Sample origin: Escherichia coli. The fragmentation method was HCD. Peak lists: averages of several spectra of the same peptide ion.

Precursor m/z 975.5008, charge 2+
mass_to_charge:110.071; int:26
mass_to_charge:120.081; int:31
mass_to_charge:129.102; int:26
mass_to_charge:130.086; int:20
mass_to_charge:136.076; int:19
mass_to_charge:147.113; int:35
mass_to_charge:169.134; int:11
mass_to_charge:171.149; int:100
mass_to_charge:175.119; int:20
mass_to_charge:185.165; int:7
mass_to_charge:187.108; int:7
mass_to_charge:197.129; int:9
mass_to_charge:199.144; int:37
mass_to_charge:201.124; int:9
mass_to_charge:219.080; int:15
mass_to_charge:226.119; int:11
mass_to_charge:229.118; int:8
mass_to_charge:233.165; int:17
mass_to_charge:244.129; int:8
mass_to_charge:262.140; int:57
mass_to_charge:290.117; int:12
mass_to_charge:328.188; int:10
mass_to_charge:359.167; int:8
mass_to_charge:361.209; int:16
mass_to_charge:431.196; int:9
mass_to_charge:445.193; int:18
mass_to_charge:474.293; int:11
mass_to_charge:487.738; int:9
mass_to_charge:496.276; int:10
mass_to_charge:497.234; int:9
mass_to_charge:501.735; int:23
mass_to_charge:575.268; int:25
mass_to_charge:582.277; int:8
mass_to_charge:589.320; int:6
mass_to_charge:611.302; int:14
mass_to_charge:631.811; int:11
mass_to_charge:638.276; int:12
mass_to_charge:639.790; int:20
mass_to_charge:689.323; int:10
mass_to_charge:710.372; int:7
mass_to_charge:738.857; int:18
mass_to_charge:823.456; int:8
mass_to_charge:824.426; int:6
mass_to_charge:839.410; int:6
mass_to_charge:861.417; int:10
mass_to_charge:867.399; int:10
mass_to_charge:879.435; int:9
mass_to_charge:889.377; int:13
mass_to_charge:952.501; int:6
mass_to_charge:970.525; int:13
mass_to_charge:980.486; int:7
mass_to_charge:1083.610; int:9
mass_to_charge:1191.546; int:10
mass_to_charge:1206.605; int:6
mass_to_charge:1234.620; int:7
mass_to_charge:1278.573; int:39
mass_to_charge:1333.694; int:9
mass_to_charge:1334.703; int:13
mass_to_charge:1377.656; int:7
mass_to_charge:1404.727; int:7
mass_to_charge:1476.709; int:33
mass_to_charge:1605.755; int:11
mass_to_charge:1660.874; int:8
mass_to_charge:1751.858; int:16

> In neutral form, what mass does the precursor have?
1948.987 Da; that is (m/z − 1.00728) times 2.

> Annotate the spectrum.
110.07 [imm H], 120.08 [imm F], 129.10 [y1-18], 130.09 [y1-17], 147.11 [y1], 171.15 [a2], 187.11 [int(VS)], 199.14 [b2], 244.13 [y2-18], 262.14 [y2], 328.19 [int(LVD)], 361.21 [y3], 474.29 [y4], 497.23 [int(FLVD[+21.9819])], 611.30 [y5], 710.37 [y6], 738.86 [b14(2+)], 823.46 [y7], 839.41 [a9], 867.40 [b9], 970.53 [y8], 980.49 [b10], 1083.61 [y9], 1334.70 [y11], 1476.71 [b14], 1751.86 [y16]

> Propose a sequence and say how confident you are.
VVSGGTDNHLFLVDLVDK with a sodium ion in place of a proton (+21.982 Da); the site is not settled
Est. probability: 0.99
Also possible: none

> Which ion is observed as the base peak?
Identity of m/z 171.149: a2 - the first 2 residues (VV), charge 1+, minus CO.

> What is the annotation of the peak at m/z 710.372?
m/z: 710.372 | Ion: y6 | Description: the last 6 residues (VDLVDK), charge 1+

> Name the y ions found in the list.
y1, y2, y3, y4, y5, y6, y7, y8, y9, y11 and y16.

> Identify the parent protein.
Serine hydroxymethyltransferase (glyA, P0A825), residues 309 to 326.